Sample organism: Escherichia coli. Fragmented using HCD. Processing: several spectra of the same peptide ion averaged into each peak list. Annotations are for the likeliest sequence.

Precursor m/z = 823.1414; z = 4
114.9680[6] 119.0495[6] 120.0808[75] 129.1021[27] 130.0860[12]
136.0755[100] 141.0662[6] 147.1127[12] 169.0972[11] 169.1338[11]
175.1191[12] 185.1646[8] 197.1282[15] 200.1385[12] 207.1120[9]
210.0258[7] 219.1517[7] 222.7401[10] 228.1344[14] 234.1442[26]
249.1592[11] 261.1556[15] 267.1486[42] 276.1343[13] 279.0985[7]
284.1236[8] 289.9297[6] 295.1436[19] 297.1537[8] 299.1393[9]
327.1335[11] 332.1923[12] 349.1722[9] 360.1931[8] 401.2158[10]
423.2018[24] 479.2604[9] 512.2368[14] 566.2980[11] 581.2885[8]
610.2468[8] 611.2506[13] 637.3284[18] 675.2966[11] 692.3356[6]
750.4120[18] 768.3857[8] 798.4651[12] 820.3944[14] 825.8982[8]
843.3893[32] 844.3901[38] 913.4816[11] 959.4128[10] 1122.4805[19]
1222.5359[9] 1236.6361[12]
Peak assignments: 120.0808: Imm-F; 129.1021: y1-H2O; 130.0860: y1-NH3; 136.0755: Imm-Y; 147.1127: y1; 228.1344: int AVG; 261.1556: y2; 332.1923: y3; 360.1931: int PVY; 479.2604: y4; 566.2980: y5; 581.2885: b10-H2O^2; 637.3284: y6; 750.4120: y7; 768.3857: b14^2; 820.3944: b7; 825.8982: b15^2; 913.4816: y8
Plausible peptides: {"EFRDSGKPVYAVGEN(+0.98)YSQGQYYLASFANK": "90%"}
Modified residues: deamidation on N15 | Elemental formula: C149H213N37O48 | Backbone bonds with an ion: 11 of 28 | Residues whose order the peaks leave open: E1-K7, P8-E14, Y16-Y21